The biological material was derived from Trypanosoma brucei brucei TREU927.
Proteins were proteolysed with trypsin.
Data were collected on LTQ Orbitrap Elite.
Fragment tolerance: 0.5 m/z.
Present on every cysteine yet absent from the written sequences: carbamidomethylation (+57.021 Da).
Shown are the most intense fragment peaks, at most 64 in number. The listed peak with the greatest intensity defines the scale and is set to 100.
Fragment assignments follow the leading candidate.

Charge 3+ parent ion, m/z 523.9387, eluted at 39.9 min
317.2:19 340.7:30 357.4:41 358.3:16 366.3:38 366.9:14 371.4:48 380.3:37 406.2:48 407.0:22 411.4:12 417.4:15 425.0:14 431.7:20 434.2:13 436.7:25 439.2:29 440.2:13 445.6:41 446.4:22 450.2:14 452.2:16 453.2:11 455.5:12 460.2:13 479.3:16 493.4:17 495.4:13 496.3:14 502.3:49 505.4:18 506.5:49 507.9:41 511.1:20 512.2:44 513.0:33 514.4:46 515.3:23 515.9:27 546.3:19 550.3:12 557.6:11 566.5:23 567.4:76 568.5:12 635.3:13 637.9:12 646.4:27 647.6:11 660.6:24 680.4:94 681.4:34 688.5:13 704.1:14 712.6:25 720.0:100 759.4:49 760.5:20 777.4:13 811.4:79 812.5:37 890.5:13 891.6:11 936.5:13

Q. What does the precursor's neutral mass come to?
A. Neutral mass = 3 × (m/z − 1.00728) = 1568.794 Da.

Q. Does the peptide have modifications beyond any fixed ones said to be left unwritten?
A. No, none.

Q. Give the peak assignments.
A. {"b3": 317.2, "y5++": 340.7, "b7++": 380.3, "y6++": 406.2, "y3": 439.2, "b8++": 445.6, "b9++": 502.3, "b10++": 566.5, "y4": 567.4, "y4 13C": 568.5, "b6": 646.4, "b6 13C": 647.6, "y5": 680.4, "y5 13C": 681.4, "b12++": 712.6, "y12++": 720.0, "b7": 759.4, "b7 13C": 760.5, "y6": 811.4, "y6 13C": 812.5, "b8": 890.5}

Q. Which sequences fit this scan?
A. MGKLDTLMLQYEK (99%)

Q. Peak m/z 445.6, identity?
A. That peak, m/z 445.6, is b8++: the first 8 residues (MGKLDTLM), charge 2+.

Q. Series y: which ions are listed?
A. y3, y4, y5, y6 and y12.

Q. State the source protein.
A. Uncharacterized protein (Tb11.01.2650, Q383J1), residues 376 to 388.

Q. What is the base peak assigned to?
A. The peak at m/z 720.0 is y12++: the last 12 residues (GKLDTLMLQYEK), charge 2+.